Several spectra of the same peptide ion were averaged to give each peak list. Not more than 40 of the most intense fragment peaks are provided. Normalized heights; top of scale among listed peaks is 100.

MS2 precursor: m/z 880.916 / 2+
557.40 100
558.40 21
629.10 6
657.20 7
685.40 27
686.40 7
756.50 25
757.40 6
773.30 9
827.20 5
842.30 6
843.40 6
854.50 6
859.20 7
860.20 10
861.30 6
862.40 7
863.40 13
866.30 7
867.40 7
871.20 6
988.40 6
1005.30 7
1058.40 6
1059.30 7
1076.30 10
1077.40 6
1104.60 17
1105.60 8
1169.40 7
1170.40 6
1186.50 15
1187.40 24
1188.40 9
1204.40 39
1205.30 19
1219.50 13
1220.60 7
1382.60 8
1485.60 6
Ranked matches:
* TNYYDGYQAQPLATR - 0.99
Elemental formula: C78H113N21O26
Theoretical neutral mass: 1759.8166 Da
Explained intensity: 88%
Bond coverage: 8 of 14
Order taken from the database: T1-N2, G6-Q8, P11-A13, T14-R15
What each peak is: 557.40 (y5) | 558.40 (y5 isotope) | 629.10 (a5) | 657.20 (b5) | 685.40 (y6) | 686.40 (y6 isotope) | 756.50 (y7) | 757.40 (y7 isotope) | 773.30 (y13++) | 859.20 (b7-H2O) | 860.20 (b7-NH3) | 861.30 (b7-NH3 isotope) | 866.30 (y8-H2O) | 867.40 (y8-NH3) | 988.40 (b8-NH3) | 1005.30 (b8) | 1058.40 (b9-H2O) | 1059.30 (b9-NH3) | 1076.30 (b9) | 1077.40 (b9 isotope) | 1104.60 (y10) | 1105.60 (y10 isotope) | 1186.50 (b10-H2O) | 1187.40 (b10-NH3) | 1188.40 (b10-NH3 isotope) | 1204.40 (b10) | 1205.30 (b10 isotope) | 1219.50 (y11) | 1220.60 (y11 isotope) | 1382.60 (y12) | 1485.60 (b13)

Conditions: The sample material stems from Rattus norvegicus. MS2 fragmentation method: CID. Low-resolution MS/MS; allow 0.5 m/z on fragment masses.